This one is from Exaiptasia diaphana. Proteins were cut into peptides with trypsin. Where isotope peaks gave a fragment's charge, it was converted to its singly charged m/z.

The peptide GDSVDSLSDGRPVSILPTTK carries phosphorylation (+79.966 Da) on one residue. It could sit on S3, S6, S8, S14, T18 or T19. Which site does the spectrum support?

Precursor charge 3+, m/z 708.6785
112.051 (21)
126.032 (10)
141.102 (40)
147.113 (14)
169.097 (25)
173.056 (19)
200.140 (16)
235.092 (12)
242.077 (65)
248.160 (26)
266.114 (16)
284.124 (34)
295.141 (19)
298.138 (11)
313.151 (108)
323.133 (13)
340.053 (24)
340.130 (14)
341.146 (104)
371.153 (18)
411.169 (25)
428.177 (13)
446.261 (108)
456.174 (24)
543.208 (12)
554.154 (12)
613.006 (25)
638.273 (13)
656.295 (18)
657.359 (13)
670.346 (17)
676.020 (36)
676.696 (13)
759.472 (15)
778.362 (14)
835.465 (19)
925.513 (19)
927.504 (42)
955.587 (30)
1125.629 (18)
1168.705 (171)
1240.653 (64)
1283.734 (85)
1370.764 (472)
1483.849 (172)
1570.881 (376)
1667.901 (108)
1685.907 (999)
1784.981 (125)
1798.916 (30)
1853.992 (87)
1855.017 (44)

y15 at 1570.881, y16 at 1685.907 and y17 at 1784.981 will fit S3 but will not fit S6. Modification at S3 explains y13 at 1370.764, y15 at 1570.881 and y16 at 1685.907; modification at S8 does not. S3 fits y13 at 1370.764, y15 at 1570.881 and y16 at 1685.907; the alternative, S14, fails to. Position of the modification: S3. Written out: GDS(ph)VDSLSDGRPVSILPTTK.

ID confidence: 99%
Fragment annotation:
147.113 y1
248.160 y2
446.261 y4
955.587 y9
1168.705 y11
1283.734 y12
1370.764 y13
1483.849 y14
1570.881 y15
1685.907 y16
1784.981 y17
173.056 b2
340.053 b3
554.154 b5
1667.901 y16-18
1853.992 y18-98
927.504 y18-98^2
242.077 b3-98
341.146 b4-98
456.174 b5-98
543.208 b6-98
656.295 b7-98
676.020 precursor-98^3